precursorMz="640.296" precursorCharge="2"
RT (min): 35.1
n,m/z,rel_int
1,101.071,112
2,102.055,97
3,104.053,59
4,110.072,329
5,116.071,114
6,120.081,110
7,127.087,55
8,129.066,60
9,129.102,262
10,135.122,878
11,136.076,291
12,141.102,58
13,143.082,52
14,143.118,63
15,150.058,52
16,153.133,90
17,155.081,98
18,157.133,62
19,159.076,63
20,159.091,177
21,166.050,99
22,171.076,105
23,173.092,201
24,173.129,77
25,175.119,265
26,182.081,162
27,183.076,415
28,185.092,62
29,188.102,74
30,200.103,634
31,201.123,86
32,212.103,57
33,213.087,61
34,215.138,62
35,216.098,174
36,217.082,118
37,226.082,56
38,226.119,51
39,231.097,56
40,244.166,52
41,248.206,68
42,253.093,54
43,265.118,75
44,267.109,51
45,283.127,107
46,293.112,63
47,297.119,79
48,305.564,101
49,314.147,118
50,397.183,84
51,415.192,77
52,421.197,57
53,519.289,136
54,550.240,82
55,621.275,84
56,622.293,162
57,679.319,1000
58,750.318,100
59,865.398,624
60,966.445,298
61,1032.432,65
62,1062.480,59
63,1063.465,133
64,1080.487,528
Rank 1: AQNTWGCGSSLR (99%)
PTMs: none | Intensity explained: 52% | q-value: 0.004 | From protein: Prelamin-A/C (Lmna, P48678) | Measured neutral mass: 1278.577 Da | Order not fixed by the main ion series: A1-Q2, G8-L11
Interpreted peaks: y1 +R 175.119, y5 519.289, y6 +C 622.293, y7 +G 679.319, y8 +W 865.398, y9 +T 966.445, y10 +N 1080.487, b2 +AQ 200.103, b3 +N 314.147, b4 +T 415.192, y10-18 1062.480, y10-17 1063.465, b2-17 183.076, b3-17 297.119, b4-18 397.183, internal-SL-28 173.129, internal-NT-28 188.102, internal-SL 201.123, internal-NT 216.098, Imm-Q 101.071, Imm-W 159.091

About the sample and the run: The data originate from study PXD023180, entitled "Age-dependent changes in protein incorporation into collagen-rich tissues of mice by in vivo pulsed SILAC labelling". organism=Mus musculus. Recorded for this sample: treatment: pulsed SILAC heavy lysine diet. The proteins had been digested by trypsin. Ion dissociation was performed by HCD.